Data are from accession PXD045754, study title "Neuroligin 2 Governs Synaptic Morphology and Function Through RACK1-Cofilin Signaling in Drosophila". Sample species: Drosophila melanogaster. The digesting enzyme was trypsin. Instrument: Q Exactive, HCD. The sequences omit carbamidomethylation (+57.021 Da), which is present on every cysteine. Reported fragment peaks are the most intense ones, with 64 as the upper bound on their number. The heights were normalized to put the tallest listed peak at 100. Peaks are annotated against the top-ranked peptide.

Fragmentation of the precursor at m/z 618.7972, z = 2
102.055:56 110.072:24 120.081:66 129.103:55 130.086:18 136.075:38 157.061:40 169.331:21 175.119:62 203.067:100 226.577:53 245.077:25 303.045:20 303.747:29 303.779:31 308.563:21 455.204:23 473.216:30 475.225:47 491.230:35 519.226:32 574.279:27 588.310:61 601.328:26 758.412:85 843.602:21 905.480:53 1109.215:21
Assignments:
175.12	y1 +R
475.23	y4 +GNE
588.31	y5 +I
758.41	y7 +GL
905.48	y8 +F
203.07	b2 +SD
245.08	int DE
102.06	imm(E)
120.08	imm(F)
Best candidate: SDEFGLIGNER (prob. 0.99)
Calculated monoisotopic mass: 1235.5782 Da
Mass error: +1.3 ppm
Share of listed intensity explained: 50%
From protein: RH02475p (Dmel\CG9394, Q9W2L6)
Species: Drosophila melanogaster
Precursor neutral mass: 1235.580 Da
Order not fixed by the main ion series: S1-D2, G5-L6, G8-E10